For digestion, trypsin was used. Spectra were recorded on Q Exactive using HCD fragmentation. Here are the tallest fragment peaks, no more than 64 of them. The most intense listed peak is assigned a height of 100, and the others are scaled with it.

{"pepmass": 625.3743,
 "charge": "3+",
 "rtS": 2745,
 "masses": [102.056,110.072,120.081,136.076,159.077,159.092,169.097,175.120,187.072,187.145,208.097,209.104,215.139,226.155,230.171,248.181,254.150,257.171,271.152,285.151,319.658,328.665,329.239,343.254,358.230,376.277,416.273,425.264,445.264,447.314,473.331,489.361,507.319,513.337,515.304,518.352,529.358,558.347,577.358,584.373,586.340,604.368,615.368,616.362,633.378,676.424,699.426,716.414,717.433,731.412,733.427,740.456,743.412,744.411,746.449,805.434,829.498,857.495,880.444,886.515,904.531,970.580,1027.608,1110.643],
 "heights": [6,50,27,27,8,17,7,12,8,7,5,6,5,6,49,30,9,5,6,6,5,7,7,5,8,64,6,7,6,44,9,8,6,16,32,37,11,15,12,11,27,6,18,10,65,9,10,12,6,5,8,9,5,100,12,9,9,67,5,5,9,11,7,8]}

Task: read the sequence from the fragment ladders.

The precursor sits at m/z 625.3743 with charge 3+, so the neutral mass is 1873.101 Da.

y ions read from the C-terminal end; the starting point is water plus a proton (19.018):
y1 376.277: +357.259 = K(+229.16)
y2 447.314: +71.037 = A
y3 518.352: +71.038 = A
y4 633.378: +115.026 = possibly D
y ion 904.531: +271.153 = unidentified residues
Subtracting the last y ion from MH+: 969.58 = unidentified residues

Stepping through the b ions from the N-terminus, beginning from a proton (1.007):
b1 358.230: +357.223 = Q with the terminal +229.16
b2 445.264: +87.034 = S
b3 558.347: +113.083 = L/I
b4 615.368: +57.021 = G
b5 744.411: +129.043 = E
b6 857.495: +113.084 = L/I
b7 970.580: +113.085 = L/I
b8 1027.608: +57.028 = G

Between the cleavages of b 1027.608 and y 633.378, by the precursor mass: 214.13 = a gap that may be L/I + T (this step gives no order)

These steps get as far as [TMT6plex]-QSLGELLG[214.13 Da][115.026 Da]AAK[TMT6plex], leaving the gaps open. L stands for leucine or isoleucine, which have the same mass.

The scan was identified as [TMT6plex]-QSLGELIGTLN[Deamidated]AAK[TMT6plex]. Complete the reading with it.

TL weighs 214.132, for the gap of 214.13.
N[Deamidated] weighs 115.027, for the gap of 115.026.
The whole peptide comes to 1873.093 Da, against 1873.101 measured.

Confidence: 99%
Fragment matches:
ion	m/z
immonium E	102.056
int GT	159.077
int GE	187.072
int TL-CO	187.145
int TL	215.139
cleaved tag	230.171
b(1)	358.230
y(1)	376.277
b(2)	445.264
y(2)	447.314
y(3)	518.352
b(3)	558.347
b(4)	615.368
y(4)	633.378
a(5)	716.414
b(5)	744.411
y(6)-H2O	829.498
b(6)	857.495
y(7)-H2O	886.515
y(7)	904.531
b(7)	970.580
b(8)	1027.608
b(9)-H2O	1110.643